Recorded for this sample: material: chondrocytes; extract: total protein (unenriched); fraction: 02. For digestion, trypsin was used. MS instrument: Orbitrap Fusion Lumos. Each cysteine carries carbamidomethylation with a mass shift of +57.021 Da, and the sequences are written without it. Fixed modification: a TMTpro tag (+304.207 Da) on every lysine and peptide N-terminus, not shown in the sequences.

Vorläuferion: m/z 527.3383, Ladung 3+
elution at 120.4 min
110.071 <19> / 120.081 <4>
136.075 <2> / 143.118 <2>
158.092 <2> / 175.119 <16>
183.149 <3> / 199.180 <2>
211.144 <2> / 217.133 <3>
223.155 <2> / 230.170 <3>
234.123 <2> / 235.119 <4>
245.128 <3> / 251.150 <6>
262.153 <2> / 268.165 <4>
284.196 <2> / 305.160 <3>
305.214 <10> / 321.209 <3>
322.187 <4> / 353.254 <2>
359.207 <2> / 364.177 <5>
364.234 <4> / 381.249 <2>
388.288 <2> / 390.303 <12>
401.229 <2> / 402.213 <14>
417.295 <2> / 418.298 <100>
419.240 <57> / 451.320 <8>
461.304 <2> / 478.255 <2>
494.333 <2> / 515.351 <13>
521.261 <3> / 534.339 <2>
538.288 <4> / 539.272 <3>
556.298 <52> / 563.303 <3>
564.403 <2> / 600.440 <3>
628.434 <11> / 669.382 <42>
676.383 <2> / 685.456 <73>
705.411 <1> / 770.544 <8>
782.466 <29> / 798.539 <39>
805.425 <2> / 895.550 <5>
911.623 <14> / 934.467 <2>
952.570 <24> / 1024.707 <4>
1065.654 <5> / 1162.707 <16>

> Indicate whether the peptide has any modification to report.
No, there is none to report.

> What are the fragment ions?
mz,ion
175.119,y1 +R
322.187,y2 +F
419.240,y3 +P
556.298,y4 +H
669.382,y5 +L
782.466,y6 +L
895.550,y7 +L
952.570,y8 +G
1065.654,y9 +L
1162.707,y10 +P
418.298,b1 +L
515.351,b2 +P
628.434,b3 +L
685.456,b4 +G
798.539,b5 +L
911.623,b6 +L
1024.707,b7 +L
158.092,y1-NH3
305.160,y2-NH3
401.229,y3-H2O
402.213,y3-NH3
538.288,y4-H2O
539.272,y4-NH3
390.303,a1
600.440,a3
770.544,a5
183.149,PL-CO internal
211.144,PL internal
217.133,PF-CO internal
223.155,LH-CO internal
235.119,HP internal
245.128,PF internal
251.150,LH internal
268.165,PLG internal
284.196,LGL internal
364.234,LLH internal
381.249,PLGL internal
494.333,PLGLL internal
110.071,H immonium
120.081,F immonium
305.214,cleaved tag

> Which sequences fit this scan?
LPLGLLLHPFR
How sure: 0.99

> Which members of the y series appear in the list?
y1, y2, y3, y4, y5, y6, y7, y8, y9 and y10.

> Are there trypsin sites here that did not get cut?
No site was missed.

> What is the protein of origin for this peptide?
SEC24 homolog B, COPII coat complex component (Sec24b, Q80ZX0), residues 562 to 572.

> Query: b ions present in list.
b1, b2, b3, b4, b5, b6 and b7.